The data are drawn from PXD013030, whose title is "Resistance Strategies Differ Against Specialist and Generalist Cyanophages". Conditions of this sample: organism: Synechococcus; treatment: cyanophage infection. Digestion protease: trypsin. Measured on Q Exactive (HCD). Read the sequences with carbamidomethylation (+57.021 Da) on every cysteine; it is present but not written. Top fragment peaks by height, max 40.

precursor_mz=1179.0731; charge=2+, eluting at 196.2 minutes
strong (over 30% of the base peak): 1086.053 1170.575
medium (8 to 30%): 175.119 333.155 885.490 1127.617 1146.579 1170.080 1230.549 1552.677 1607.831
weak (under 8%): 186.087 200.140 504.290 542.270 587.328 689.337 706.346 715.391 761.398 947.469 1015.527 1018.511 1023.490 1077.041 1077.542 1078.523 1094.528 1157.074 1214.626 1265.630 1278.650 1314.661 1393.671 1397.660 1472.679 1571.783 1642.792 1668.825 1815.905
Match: ADAAGRFPSQNDLEAVQGNIQR, probable
Calculated monoisotopic mass: 2356.1520 Da | Precursor mass error: -8.6 ppm | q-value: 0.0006 | Termini: one end was not made by the enzyme | Order taken from the database: A1-D2, A3-R6, S9-D12, L13-E14, A15-V16, G18-Q21
What each peak is:
1086.053 y20++
1170.575 precursor-NH3++
1127.617 y10
1230.549 b12
175.119 y1
1170.080 precursor-H2O++
885.490 y8
1077.542 y20-NH3++
1472.679 b14
542.270 b6
1668.825 y15
689.337 b7
715.391 y6
186.087 internal QG
587.328 y5
1815.905 y16
1077.041 y20-H2O++
1571.783 y14
1642.792 b16